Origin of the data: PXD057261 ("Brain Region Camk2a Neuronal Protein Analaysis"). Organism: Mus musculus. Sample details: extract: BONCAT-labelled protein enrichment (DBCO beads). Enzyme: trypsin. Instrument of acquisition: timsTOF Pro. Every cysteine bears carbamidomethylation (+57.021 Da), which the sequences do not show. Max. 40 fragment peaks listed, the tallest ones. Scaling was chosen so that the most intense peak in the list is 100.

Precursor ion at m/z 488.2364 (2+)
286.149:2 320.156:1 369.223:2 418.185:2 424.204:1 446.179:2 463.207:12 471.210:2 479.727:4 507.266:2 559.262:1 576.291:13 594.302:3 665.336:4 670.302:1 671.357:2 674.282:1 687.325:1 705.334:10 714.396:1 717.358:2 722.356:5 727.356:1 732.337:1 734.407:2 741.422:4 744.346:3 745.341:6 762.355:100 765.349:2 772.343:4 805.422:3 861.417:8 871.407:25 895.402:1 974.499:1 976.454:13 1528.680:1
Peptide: NVGELCQR
Conf.: very high, 99%
Alternative assignments: none
Modified residues: only the fixed ones
Elemental formula: C38H66N14O14S
Calculated monoisotopic mass: 974.4604 Da
Error: -2.2 ppm
Bonds covered: 5 of 7
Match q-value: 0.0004
Protein match: Prenylated Rab acceptor protein 1 (Rabac1, Q9Z0S9)
Organism: Mus musculus
Marked peaks: y2-NH3+ = 286.149; y3-NH3+ = 446.179; y3+ = 463.207; p-NH3++ = 479.727; y4-NH3+ = 559.262; y4+ = 576.291; y5-H2O+ = 687.325; y5+ = 705.334; y6-H2O+ = 744.346; y6+ = 762.355; y7+ = 861.417